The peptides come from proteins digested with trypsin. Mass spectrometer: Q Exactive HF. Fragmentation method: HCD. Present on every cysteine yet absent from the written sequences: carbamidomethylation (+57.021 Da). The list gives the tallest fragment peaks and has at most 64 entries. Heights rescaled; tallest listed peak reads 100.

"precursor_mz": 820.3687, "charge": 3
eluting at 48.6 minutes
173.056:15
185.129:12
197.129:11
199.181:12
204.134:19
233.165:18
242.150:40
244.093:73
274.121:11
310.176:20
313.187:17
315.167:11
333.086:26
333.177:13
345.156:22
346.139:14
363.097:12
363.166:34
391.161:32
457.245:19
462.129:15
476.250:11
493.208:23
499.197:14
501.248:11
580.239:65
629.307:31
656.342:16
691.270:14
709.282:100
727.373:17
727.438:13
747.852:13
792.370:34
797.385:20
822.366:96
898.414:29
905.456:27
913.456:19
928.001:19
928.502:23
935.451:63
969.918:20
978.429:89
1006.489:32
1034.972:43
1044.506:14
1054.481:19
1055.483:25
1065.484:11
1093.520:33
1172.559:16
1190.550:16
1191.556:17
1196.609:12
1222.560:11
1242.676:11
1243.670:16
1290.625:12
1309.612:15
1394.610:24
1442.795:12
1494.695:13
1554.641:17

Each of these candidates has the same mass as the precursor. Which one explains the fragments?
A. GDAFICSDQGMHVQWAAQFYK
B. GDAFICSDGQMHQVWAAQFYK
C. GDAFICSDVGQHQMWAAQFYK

Option C, GDAFICSDVGQHQMWAAQFYK.

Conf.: near certain
Peak labels: {"y(16) 2+": 978.429, "b(3)": 244.093, "y(17) 2+": 1034.972, "a(4)": 363.166, "b(4)": 391.161, "y(15) 2+": 898.414, "y(13) 2+": 797.385, "y(16)-NH3 2+": 969.918, "y(2)": 310.176, "y(7)": 913.456, "y(3)": 457.245, "y(6)": 727.373, "y(9)": 1172.559, "y(5)": 656.342, "b(2)": 173.056, "y(10)": 1309.612, "y(8)": 1044.506, "y(12) 2+": 747.852, "y(12)": 1494.695, "internal CSD": 363.097}
Probable second peptide in the scan: IQMGAGAYICGDESALIESCEGK [z=3] - y(2) 204.134, b(2) 242.150, y(3) 333.177, y(4) 493.208, b(5) 501.248, y(5) 580.239, b(7) 629.307, y(6) 709.282, b(8) 792.370, y(7) 822.366, b(9) 905.456, y(8) 935.451, y(9) 1006.489, b(10) 1065.484, y(10) 1093.520, y(11) 1222.560, y(13) 1394.610, y(14) 1554.641